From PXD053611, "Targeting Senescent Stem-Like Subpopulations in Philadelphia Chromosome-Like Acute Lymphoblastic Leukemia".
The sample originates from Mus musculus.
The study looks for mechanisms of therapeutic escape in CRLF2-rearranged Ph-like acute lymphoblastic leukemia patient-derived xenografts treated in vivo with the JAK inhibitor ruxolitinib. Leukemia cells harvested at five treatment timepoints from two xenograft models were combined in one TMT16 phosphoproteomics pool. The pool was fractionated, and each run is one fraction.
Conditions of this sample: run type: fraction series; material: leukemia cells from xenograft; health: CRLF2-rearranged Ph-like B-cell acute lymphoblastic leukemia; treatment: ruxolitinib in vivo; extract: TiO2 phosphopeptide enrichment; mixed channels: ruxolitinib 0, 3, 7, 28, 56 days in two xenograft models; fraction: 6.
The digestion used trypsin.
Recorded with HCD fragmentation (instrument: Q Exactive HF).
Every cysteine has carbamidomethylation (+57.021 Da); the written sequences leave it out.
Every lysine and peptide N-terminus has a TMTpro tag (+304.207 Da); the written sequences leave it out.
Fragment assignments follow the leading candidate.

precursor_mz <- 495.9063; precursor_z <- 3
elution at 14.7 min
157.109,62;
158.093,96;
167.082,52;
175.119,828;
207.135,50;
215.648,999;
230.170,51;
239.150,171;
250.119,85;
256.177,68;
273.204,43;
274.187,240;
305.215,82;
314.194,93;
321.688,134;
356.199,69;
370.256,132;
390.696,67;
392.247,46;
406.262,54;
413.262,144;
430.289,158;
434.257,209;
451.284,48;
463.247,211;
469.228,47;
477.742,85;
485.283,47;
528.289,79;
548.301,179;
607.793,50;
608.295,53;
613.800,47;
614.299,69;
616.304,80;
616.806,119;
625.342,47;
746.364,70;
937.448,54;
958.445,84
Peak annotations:
157.109	y1-H2O
158.093	y1-NH3
175.119	y1
207.135	y3-NH3²⁺
215.648	y3²⁺
256.177	internal-VR
305.215	tag ion
314.194	y2-NH3
321.688	y5²⁺
356.199	y6-H3PO4²⁺
406.262	a1
413.262	y3-NH3
430.289	y3
434.257	b1
463.247	precursor-H3PO4³⁺
477.742	y8-H3PO4²⁺
528.289	y4-NH3
548.301	b2
625.342	y5-NH3
746.364	b4-H3PO4
958.445	b6-H3PO4
Proposed sequence: ENES[+79.9663]PDVRR
Estimated confidence: firm
Lower-ranked matches: none in contention
Mods: phosphorylation on S4
Theoretical neutral mass: 1484.6945 Da
Precursor mass error: +1.7 ppm
Cleavages seen: 5 of 8
From protein: THO complex subunit 1 (Thoc1, Q8R3N6)
Position in protein: 557-565
Organism: Mus musculus
Observed mass: 1484.697 Da